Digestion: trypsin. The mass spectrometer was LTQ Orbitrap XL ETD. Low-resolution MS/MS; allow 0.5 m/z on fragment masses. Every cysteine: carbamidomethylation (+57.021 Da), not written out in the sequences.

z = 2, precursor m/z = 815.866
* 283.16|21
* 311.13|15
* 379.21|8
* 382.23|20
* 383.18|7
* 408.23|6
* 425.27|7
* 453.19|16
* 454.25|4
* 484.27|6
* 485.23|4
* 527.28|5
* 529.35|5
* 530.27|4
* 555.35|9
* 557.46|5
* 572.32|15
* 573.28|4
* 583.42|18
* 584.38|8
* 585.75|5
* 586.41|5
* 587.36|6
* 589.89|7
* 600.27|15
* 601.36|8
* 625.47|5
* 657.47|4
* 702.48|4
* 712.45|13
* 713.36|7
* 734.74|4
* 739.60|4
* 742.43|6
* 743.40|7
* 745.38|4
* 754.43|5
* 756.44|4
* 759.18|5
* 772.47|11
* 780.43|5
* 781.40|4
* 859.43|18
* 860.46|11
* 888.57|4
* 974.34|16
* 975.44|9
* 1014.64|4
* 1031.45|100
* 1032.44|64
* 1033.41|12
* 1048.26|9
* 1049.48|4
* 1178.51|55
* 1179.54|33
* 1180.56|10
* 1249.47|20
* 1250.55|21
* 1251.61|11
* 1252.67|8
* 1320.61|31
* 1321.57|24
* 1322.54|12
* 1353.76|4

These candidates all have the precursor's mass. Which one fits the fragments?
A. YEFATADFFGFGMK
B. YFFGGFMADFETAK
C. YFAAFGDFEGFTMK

Candidate C, YFAAFGDFEGFTMK. Matched b and y ions stand at 2 for A, 7 for B and 21 for C.

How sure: secure
Fragment annotation: 379.21 -> y3, 583.42 -> y5, 712.45 -> y6, 859.43 -> y7, 974.34 -> y8, 1031.45 -> y9, 1178.51 -> y10, 589.89 -> y10++, 1249.47 -> y11, 625.47 -> y11++, 1320.61 -> y12, 311.13 -> b2, 382.23 -> b3, 453.19 -> b4, 600.27 -> b5, 772.47 -> b7, 754.43 -> b7-H2O, 283.16 -> a2, 425.27 -> a4, 572.32 -> a5, 383.18 -> b3 iso1, 454.25 -> b4 iso1, 584.38 -> y5 iso1, 713.36 -> y6 iso1, 860.46 -> y7 iso1, 975.44 -> y8 iso1, 1032.44 -> y9 iso1, 1179.54 -> y10 iso1, 1321.57 -> y12 iso1